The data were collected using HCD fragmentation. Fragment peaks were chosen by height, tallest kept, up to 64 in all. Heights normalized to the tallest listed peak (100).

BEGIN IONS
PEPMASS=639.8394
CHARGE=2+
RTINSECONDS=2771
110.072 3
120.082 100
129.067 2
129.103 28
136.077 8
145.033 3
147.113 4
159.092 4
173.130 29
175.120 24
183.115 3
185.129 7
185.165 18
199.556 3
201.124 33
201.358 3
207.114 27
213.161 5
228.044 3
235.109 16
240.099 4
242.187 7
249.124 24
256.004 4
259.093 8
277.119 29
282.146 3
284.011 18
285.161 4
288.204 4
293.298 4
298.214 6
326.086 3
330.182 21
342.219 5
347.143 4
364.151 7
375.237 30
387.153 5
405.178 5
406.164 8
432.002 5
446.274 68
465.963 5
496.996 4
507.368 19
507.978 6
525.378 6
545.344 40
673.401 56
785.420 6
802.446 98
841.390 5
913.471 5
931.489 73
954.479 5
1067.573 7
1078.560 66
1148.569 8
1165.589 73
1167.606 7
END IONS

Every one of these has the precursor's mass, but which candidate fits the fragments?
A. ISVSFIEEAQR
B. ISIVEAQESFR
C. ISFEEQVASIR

C = ISFEEQVASIR.

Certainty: firm
Fragment matches: 120.082 immonium F; 173.130 a2; 175.120 y1; 183.115 b2-H2O; 201.124 b2; 207.114 SF-CO internal; 235.109 SF internal; 249.124 FE-CO internal; 259.093 EE internal; 277.119 FE internal; 288.204 y2; 330.182 b3-H2O; 364.151 SFE internal; 375.237 y3; 387.153 EEQ internal; 406.164 FEE internal; 446.274 y4; 545.344 y5; 673.401 y6; 785.420 y7-NH3; 802.446 y7; 913.471 y8-H2O; 931.489 y8; 1078.560 y9; 1148.569 y10-NH3; 1165.589 y10